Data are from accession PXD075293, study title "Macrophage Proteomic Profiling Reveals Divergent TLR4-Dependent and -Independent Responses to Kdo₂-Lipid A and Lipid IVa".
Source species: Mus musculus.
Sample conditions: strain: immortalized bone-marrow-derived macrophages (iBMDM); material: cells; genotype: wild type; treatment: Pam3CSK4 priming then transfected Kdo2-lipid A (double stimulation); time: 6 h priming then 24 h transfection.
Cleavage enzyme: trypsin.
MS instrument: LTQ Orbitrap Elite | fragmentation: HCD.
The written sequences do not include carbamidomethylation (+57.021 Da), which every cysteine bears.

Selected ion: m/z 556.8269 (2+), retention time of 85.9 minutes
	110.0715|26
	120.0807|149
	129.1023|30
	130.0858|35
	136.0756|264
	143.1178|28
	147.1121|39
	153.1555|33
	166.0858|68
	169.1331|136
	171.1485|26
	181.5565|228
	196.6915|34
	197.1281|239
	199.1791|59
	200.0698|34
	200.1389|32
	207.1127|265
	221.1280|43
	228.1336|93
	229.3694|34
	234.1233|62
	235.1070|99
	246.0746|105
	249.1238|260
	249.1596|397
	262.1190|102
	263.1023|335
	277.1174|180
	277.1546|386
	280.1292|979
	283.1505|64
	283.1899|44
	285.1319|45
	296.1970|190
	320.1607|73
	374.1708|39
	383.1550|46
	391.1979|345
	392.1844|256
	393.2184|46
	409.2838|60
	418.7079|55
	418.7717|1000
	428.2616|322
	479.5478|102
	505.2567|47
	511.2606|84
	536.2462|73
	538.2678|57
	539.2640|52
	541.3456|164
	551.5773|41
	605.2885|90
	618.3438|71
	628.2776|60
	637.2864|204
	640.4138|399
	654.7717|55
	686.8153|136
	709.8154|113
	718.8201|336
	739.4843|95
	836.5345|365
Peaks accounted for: 428.2616 -> y4; 541.3456 -> y5 +I; 640.4138 -> y6 +V; 739.4843 -> y7 +V; 836.5345 -> y8 +P; 418.7717 -> y8 2+; 277.1174 -> b2 +FE; 374.1708 -> b3 +P; 249.1238 -> a2; 296.1970 -> internal PVV; 409.2838 -> internal PVVI; 120.0807 -> imm. F
Proposed peptide: FEPVVIPVGR [0.99]
Mods: none
Calculated monoisotopic mass: 1111.6390 Da
Precursor mass error: +0.2 ppm
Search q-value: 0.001
Protein: Neutrophil cytosol factor 2 (Ncf2, O70145)
Protein positions: 172-181
Peptide ends: one end was not made by the enzyme